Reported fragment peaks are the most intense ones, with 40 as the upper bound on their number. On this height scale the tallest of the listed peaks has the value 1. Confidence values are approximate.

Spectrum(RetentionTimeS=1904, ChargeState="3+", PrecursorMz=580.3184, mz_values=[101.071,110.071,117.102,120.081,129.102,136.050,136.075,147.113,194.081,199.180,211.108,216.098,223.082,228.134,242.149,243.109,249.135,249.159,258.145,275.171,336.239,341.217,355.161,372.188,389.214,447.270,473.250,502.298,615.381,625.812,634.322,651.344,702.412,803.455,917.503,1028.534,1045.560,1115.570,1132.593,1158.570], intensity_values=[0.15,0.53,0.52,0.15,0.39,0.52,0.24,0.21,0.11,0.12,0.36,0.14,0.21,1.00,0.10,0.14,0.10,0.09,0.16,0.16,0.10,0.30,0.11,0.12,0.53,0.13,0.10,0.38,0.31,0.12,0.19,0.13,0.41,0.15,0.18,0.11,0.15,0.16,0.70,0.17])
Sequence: VQLLH(+15.99)SQNTSLINQK (fair)
Measured neutral mass: 1737.933 Da
Peak identities: 147.11: y1, 275.17: y2, 389.21: y3, 502.30: y4, 615.38: y5, 702.41: y6, 803.46: y7, 917.50: y8, 1045.56: y9, 1132.59: y10, 228.13: b2, 341.22: b3, 129.10: y1-H2O, 258.15: y2-NH3, 372.19: y3-NH3, 1028.53: y9-NH3, 1115.57: y10-NH3, 634.32: y11-H2O++, 211.11: b2-NH3, 216.10: int. SQ, 242.15: int. QL, 243.11: int. QN, 101.07: immonium Q, 110.07: immonium H

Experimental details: Species: Homo sapiens. The sample: material: right atrium biopsy; clinical group: mitral valve regurgitation; fraction: 4. The proteins had been digested by trypsin. Tandem mass spectra were obtained on Q Exactive by means of HCD fragmentation.